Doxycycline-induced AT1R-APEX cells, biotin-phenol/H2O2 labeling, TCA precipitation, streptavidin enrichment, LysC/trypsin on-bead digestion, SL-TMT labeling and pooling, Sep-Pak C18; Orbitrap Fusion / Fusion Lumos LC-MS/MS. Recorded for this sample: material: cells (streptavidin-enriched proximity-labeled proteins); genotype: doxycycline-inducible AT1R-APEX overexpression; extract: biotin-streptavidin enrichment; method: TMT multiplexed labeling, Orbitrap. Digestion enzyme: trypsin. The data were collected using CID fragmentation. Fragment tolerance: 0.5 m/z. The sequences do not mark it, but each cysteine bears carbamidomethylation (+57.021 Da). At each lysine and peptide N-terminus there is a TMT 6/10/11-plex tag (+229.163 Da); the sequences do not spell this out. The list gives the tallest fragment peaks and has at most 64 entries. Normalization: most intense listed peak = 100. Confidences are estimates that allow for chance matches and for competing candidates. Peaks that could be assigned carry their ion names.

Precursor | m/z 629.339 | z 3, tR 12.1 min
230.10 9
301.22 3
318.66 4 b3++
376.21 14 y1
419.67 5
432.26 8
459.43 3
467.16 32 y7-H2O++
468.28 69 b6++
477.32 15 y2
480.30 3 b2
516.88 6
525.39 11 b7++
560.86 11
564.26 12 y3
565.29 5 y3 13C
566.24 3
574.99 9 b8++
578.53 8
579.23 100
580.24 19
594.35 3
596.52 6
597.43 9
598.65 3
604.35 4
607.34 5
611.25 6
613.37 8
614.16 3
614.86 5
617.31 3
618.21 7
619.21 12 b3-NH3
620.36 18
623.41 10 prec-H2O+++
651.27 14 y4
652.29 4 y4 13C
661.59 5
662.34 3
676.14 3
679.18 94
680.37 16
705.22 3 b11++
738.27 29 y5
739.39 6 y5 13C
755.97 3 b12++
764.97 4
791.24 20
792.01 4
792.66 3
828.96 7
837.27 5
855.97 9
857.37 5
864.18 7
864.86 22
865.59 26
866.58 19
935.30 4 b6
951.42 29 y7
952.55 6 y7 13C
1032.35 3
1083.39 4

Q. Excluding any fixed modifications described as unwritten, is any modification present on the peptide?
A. No reportable modification.

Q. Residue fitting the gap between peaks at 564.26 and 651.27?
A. The gap amounts to 87.01; the matching residue is serine (S) at residue mass 87.03.

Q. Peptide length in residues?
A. A total of 13 residues.

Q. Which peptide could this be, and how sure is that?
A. SYRPSDNVSSSTK, probability 99%

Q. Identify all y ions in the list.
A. y1, y2, y3, y4, y5 and y7.

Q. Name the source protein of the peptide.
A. Type-1 angiotensin II receptor (AGTR1, P30556), residues 338 to 350.

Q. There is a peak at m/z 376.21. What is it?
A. Identity of m/z 376.21: y1 - the last residue (K), charge 1+.

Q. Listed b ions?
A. b2, b3, b6, b7, b8, b11 and b12.